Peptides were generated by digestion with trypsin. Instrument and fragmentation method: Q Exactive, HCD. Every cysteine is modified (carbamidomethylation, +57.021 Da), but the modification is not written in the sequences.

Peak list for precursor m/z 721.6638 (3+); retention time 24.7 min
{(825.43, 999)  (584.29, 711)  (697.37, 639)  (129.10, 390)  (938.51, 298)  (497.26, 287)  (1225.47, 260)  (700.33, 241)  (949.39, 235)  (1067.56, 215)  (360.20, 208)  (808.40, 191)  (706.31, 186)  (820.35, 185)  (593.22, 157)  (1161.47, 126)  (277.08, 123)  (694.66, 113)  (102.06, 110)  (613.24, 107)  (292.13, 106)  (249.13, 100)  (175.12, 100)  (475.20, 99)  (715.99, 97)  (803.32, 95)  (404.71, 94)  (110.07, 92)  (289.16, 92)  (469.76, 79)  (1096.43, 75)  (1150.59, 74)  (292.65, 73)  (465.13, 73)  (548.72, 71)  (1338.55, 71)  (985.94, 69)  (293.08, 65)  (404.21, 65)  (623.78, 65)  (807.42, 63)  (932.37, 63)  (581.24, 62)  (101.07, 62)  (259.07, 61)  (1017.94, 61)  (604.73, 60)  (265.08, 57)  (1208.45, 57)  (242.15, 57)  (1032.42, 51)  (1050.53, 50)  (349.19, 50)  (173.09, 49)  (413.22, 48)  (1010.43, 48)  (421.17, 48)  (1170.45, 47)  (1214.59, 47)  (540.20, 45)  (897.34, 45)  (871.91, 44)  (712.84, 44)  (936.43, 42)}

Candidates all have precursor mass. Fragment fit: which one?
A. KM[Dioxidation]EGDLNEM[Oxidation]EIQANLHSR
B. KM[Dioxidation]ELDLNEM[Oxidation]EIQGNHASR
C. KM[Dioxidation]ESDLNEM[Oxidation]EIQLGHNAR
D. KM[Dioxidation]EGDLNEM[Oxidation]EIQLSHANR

D fits best.

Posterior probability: 0.90
Fragment assignments:
* 101.07 = Q immonium
* 102.06 = E immonium
* 110.07 = H immonium
* 175.12 = y(1)
* 242.15 = internal IQ
* 249.13 = y(4)++
* 259.07 = internal EM[Oxidation]-H2O
* 265.08 = internal M[Dioxidation]E-CO
* 277.08 = internal EM[Oxidation]
* 289.16 = y(2)
* 292.13 = b(2)
* 292.65 = y(5)++
* 293.08 = internal M[Dioxidation]E
* 349.19 = y(6)++
* 360.20 = y(3)
* 404.21 = y(7)-H2O++
* 404.71 = y(7)-NH3++
* 413.22 = y(7)++
* 421.17 = b(3)
* 465.13 = internal M[Dioxidation]EGD
* 469.76 = y(8)++
* 475.20 = b(8)++
* 497.26 = y(4)
* 540.20 = b(9)-NH3++
* 548.72 = b(9)++
* 584.29 = y(5)
* 593.22 = b(5)
* 604.73 = b(10)-NH3++
* 613.24 = b(10)++
* 697.37 = y(6)
* 700.33 = precursor-CH4SO+++
* 706.31 = b(6)
* 715.99 = precursor-NH3+++
* 803.32 = b(7)-NH3
* 807.42 = y(7)-H2O
* 808.40 = y(7)-NH3
* 820.35 = b(7)
* 825.43 = y(7)
* 871.91 = y(15)++
* 932.37 = b(8)-NH3
* 936.43 = y(16)++
* 938.51 = y(8)
* 949.39 = b(8)
* 985.94 = y(17)-CH4SO++
* 1017.94 = y(17)++
* 1032.42 = b(9)-CH4SO
* 1050.53 = y(9)-NH3
* 1067.56 = y(9)
* 1096.43 = b(9)
* 1150.59 = y(10)-CH4SO
* 1161.47 = b(10)-CH4SO
* 1208.45 = b(10)-NH3
* 1214.59 = y(10)
* 1225.47 = b(10)
* 1338.55 = b(11)